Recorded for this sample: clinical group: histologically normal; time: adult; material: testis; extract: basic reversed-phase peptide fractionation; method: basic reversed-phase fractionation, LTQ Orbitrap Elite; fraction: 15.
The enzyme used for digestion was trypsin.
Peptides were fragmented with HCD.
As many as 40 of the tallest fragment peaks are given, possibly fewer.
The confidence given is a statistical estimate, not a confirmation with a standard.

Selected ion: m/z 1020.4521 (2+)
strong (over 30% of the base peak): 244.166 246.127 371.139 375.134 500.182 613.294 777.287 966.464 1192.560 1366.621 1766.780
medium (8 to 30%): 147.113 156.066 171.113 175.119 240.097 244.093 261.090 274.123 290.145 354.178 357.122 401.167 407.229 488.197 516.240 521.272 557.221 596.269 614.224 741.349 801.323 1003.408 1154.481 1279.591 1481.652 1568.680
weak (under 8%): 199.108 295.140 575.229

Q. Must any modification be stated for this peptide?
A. Yes, the peptide bears carbamidomethylation on C1.

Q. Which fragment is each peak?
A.
internal PT-CO: 171.11
y1: 175.12
internal PT: 199.11
a2: 246.13
b2: 274.12
y2: 290.15
internal PQQ: 354.18
internal PTSD: 401.17
internal PTSDS: 488.20
y4: 516.24
internal PTSDSS: 575.23
y5-NH3: 596.27
y5: 613.29
y6: 741.35
y8: 966.46
y10: 1192.56
y11: 1279.59
y12: 1366.62
y13: 1481.65
y14: 1568.68
y16: 1766.78

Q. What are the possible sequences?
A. C[Carbamidomethyl]LPTSDSSPEPQQPPEDR
Assignment confidence: 0.99